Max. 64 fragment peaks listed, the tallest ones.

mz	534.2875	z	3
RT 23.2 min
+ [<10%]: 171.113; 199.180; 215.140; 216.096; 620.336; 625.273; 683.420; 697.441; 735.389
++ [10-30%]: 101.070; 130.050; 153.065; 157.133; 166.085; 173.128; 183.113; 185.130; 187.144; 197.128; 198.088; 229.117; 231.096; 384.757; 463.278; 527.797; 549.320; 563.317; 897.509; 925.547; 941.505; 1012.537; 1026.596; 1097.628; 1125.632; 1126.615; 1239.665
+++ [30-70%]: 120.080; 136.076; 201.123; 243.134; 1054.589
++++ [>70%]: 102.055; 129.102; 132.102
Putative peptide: LDKVRALEEANTEL - 0.99
Elemental formula: C68H117N19O25
Calculated monoisotopic mass: 1599.8468 Da
Matched intensity: 50%
Bonds covered: 7 of 13
Source protein: Keratin, type I cytoskeletal 17 (KRT17, Q04695)
Protein positions: 99-112
Explained peaks:
- 102.06: Imm-E
- 132.10: y1
- 201.12: a2
- 229.12: b2
- 243.13: y2-H2O
- 463.28: b8^2
- 527.80: b9^2
- 563.32: b10^2
- 620.34: b11^2
- 683.42: b6
- 735.39: b13^2
- 925.55: b8
- 1026.60: a9
- 1054.59: b9
- 1097.63: a10
- 1125.63: b10
- 1239.67: b11

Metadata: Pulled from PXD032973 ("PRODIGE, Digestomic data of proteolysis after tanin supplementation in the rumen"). Sampled organism(s): Medicago x varia. The experiment did not involve protease digestion of the sample.